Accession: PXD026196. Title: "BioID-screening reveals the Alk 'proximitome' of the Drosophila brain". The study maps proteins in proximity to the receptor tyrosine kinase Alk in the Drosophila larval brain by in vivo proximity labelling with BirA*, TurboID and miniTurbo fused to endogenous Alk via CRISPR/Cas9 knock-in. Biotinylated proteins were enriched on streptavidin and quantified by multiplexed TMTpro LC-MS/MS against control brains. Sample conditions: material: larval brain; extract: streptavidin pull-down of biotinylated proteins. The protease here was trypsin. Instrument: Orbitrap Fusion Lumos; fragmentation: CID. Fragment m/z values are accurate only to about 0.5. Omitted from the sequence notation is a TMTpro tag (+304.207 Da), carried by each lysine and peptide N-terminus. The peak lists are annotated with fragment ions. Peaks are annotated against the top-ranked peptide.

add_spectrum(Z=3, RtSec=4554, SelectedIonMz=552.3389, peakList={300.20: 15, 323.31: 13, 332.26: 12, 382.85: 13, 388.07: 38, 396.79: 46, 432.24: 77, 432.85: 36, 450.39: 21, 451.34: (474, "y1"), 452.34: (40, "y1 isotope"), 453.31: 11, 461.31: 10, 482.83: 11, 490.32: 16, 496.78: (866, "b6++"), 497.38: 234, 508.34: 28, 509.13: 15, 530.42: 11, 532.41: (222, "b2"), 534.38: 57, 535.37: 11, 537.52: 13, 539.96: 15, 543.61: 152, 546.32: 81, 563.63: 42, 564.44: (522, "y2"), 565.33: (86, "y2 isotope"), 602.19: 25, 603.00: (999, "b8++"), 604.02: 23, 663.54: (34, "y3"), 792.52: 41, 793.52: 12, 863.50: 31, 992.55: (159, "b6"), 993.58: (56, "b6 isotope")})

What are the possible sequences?
LNPYAEVLK
Match probability: 99%
Other possibilities: none in contention

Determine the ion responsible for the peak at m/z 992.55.
What appears at m/z 992.55 is b6, namely the first 6 residues (LNPYAE), charge 1+.